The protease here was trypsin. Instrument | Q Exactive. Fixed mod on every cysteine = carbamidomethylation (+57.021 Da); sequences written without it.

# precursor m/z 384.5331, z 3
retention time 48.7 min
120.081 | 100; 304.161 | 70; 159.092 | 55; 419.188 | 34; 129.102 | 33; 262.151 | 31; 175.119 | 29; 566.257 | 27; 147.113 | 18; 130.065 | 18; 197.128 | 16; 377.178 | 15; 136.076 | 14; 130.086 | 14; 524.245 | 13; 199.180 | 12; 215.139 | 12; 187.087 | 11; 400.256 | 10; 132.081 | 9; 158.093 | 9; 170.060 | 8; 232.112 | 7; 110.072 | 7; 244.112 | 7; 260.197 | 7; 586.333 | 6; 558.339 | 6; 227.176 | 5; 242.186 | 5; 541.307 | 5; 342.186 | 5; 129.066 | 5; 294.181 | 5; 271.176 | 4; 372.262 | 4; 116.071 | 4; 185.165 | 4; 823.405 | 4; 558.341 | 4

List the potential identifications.
  KLSAWFDER (prob. 99%)

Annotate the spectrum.
175.119  y1
304.161  y2
419.188  y3
566.257  y4
242.186  b2
400.256  b4
586.333  b5
158.093  y1-NH3
372.262  a4
558.339  a5
120.081  immonium F
159.092  immonium W